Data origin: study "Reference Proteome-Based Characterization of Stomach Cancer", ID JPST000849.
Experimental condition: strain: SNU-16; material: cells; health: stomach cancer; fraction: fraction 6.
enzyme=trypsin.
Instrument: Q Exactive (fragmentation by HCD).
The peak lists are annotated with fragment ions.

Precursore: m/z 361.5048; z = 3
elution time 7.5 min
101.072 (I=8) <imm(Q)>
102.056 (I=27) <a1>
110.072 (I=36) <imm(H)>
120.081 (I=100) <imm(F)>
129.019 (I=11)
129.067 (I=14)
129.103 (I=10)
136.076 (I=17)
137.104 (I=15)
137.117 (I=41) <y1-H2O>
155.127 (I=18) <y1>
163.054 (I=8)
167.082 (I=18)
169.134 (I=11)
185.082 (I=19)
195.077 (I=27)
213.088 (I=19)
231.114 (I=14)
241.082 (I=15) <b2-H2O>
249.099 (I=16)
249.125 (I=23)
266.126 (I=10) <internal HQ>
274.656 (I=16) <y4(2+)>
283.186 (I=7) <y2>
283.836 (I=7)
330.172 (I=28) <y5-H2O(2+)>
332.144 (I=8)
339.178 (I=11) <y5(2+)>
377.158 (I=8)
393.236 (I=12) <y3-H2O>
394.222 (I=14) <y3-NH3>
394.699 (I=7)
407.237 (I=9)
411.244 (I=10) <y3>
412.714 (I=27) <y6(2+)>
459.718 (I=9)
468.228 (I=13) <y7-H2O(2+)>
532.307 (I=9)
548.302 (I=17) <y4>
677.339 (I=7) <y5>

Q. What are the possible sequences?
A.
  EEFEHQQK(+8) [0.99]

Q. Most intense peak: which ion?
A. m/z 120.081: imm(F), the immonium ion of phenylalanine.

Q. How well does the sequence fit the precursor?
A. With a calculated m/z of 361.5046, the error comes to +0.5 ppm.

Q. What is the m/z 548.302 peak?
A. mz=548.302; ion=y4; description=the last 4 residues (HQQK), charge 1+